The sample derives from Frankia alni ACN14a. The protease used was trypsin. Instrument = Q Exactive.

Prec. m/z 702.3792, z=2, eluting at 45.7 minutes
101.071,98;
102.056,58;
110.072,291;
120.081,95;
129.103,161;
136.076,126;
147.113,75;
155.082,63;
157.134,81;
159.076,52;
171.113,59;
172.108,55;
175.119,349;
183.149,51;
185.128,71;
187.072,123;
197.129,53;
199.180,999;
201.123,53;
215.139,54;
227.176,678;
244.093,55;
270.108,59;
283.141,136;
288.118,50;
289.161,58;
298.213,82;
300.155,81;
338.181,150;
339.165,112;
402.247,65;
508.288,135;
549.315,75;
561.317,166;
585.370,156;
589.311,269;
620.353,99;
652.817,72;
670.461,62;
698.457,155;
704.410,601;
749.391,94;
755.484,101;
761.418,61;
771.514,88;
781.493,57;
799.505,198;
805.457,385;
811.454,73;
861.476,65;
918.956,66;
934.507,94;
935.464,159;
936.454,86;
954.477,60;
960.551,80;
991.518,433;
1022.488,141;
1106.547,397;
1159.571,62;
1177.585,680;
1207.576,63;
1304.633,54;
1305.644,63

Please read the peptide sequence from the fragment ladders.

Precursor m/z = 702.3792, charge = 2+, neutral mass = 1402.744 Da.

y ladder (C-terminus first), start = water + proton (19.018):
y1 175.119: +156.101 = R
y2 338.181: +163.062 = Y
y4 508.288: +170.107 = a gap, perhaps A + V, or G + L/I
y6 704.410: +196.122 = a gap, perhaps P + V
y7 805.457: +101.047 = T
y8 934.507: +129.050 = E
y9 991.518: +57.011 = G
y10 1106.547: +115.029 = D
y11 1177.585: +71.038 = A
MH+ - last y ion: 226.17 = tentatively L/I + L/I

b series, reading in from the N-terminus, initial value a proton (1.007):
b2 227.176: +226.169 = tentatively L/I + L/I
b3 298.213: +71.037 = A

Result: <gap 226.169>ADGET<gap 196.122><gap 170.107>YR, incomplete where a mass is shown.

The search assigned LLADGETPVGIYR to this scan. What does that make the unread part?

LL accounts for the 226.169 gap (calc. 226.168).
PV accounts for the 196.122 gap (calc. 196.121).
GI accounts for the 170.107 gap (calc. 170.106).
The peptide's calculated mass is 1402.746 Da.

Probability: 99%
Annotation: 175.119 is y1, 338.181 is y2, 508.288 is y4, 704.410 is y6, 805.457 is y7, 934.507 is y8, 991.518 is y9, 1106.547 is y10, 1177.585 is y11, 227.176 is b2, 298.213 is b3, 1159.571 is y11-H2O, 199.180 is a2, 157.134 is int LA-CO, 159.076 is int AD-CO, 171.113 is int GI, 185.128 is int LA, 187.072 is int AD, 197.129 is int PV, 244.093 is int ADG, 270.108 is int GET-H2O, 288.118 is int GET, 300.155 is int LAD, 102.056 is immonium E, 136.076 is immonium Y